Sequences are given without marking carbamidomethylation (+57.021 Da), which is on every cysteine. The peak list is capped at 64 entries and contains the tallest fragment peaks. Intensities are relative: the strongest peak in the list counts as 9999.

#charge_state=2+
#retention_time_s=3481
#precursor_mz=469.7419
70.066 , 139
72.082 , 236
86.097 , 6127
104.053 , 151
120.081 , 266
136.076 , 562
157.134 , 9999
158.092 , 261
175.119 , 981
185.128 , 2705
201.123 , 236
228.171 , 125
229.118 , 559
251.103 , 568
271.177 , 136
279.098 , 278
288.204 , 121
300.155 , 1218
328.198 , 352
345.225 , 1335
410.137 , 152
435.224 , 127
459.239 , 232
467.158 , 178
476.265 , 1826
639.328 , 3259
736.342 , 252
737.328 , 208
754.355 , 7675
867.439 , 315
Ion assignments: 86.10 (L/I immonium); 104.05 (M immonium); 136.08 (Y immonium); 157.13 (a2); 158.09 (y1-NH3); 175.12 (y1); 185.13 (b2); 201.12 (int(LD-CO)); 229.12 (int(LD)); 251.10 (int(DY-CO)); 271.18 (y2-NH3); 279.10 (int(DY)); 288.20 (y2); 300.16 (b3); 328.20 (y3-NH3); 345.23 (y3); 410.14 (int(DYM)); 459.24 (y4-NH3); 467.16 (int(DYMG)); 476.27 (y4); 639.33 (y5); 736.34 (y6-H2O); 737.33 (y6-NH3); 754.36 (y6); 867.44 (y7)
Suggested sequence: ALDYMGLR - 0.99
Elemental formula: C41H67N11O12S
Precursor error: +0.1 ppm
Protein: 3-isopropylmalate dehydratase large subunit (leuC, A0ABX6EH57)
Position in protein: 326-333
Precursor neutral mass: 937.469 Da
Residues the ladder does not order: none

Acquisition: Taxon: Methylocystis hydrogenophila. Experimental condition: strain: SC2; material: cells. Proteolysis was carried out with trypsin. The mass spectrometer used for acquisition was Q Exactive.